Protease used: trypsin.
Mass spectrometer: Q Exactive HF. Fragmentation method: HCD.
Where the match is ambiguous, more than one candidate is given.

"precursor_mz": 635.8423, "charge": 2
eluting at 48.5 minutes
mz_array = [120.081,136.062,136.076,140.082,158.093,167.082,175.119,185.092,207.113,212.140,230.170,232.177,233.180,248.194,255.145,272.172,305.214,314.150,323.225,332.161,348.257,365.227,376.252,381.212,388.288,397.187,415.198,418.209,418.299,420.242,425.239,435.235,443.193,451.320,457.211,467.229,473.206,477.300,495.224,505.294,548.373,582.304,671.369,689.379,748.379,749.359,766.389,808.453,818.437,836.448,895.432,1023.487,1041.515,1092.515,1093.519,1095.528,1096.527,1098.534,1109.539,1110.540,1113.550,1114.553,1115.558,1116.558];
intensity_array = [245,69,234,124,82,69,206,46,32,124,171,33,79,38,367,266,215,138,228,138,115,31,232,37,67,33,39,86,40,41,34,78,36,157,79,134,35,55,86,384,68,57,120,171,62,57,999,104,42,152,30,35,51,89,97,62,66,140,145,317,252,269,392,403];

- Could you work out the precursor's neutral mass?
  In daltons, 1269.670, from (m/z − 1.00728) × 2.

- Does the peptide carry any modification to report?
  Yes, the peptide has a TMTpro tag on the N-terminus.

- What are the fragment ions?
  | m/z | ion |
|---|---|
| 175.119 | y1 |
| 272.172 | y2 |
| 435.235 | y3 |
| 582.304 | y4 |
| 766.389 | y6 |
| 895.432 | y7 |
| 376.252 | b1 |
| 505.294 | b2 |
| 689.379 | b4 |
| 836.448 | b5 |
| 158.093 | y1-NH3 |
| 255.145 | y2-NH3 |
| 418.209 | y3-NH3 |
| 748.379 | y6-H2O |
| 749.359 | y6-NH3 |
| 671.369 | b4-H2O |
| 818.437 | b5-H2O |
| 348.257 | a1 |
| 477.300 | a2 |
| 808.453 | a5 |
| 167.082 | int. PS-H2O |
| 185.092 | int. PS |
| 314.150 | int. PSF-H2O |
| 332.161 | int. PSF |
| 495.224 | int. PSFY |
| 120.081 | immonium F |
| 136.076 | immonium Y |
| 305.214 | intact tag |

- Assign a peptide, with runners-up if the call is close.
  [+304.2071]-AEPSFYPR, firm, 99%